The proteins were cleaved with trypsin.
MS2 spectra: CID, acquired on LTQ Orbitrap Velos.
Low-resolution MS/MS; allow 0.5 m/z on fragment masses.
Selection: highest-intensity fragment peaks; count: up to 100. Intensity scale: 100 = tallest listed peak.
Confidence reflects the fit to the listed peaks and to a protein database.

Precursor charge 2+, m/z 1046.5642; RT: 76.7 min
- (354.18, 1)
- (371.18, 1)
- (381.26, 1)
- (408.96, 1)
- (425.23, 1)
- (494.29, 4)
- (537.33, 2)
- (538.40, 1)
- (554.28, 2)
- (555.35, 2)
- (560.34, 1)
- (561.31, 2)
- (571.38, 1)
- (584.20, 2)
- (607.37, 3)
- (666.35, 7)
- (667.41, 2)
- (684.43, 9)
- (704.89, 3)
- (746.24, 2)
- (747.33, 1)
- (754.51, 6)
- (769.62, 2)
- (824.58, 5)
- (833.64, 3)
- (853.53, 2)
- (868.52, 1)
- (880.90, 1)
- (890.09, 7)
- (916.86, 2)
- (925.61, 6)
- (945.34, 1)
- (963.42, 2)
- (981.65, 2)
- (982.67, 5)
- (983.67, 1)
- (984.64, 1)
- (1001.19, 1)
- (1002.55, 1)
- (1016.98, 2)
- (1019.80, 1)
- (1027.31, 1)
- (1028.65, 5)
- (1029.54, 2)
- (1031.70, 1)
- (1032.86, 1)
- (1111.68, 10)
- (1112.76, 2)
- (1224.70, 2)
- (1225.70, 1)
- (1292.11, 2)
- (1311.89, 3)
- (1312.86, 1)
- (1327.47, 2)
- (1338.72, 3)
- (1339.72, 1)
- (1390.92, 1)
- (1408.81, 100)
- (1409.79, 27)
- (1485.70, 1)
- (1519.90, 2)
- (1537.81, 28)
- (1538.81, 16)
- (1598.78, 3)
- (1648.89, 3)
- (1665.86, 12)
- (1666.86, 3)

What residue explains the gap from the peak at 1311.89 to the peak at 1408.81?
Gap of 96.92 observed, consistent with residue mass 97.05 for proline (P).

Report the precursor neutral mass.
2091.114 Da, from (m/z − 1.00728) × 2.

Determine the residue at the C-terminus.
Residue: lysine (K).

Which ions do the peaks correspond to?
mz,ion
494.29,y4
607.37,y5
754.51,y6
853.53,y7
982.67,y8
1111.68,y9
1224.70,y10
1311.89,y11
1408.81,y12
704.89,y12(2+)
1537.81,y13
1665.86,y14
833.64,y14(2+)
890.09,y15(2+)
925.61,y16(2+)
684.43,b6
981.65,b9
1338.72,b12
1598.78,b14
1648.89,y14-17
824.58,y14-18(2+)
537.33,b5-18
666.35,b6-18
983.67,y8 isotope
1112.76,y9 isotope
1225.70,y10 isotope
1312.86,y11 isotope
1339.72,b12 isotope
1409.79,y12 isotope
1538.81,y13 isotope
1666.86,y14 isotope

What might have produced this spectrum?
ELALQEPSLEEVFLSLFK
Est. probability: 99%
Other contenders: -

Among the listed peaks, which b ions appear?
b6, b9, b12 and b14.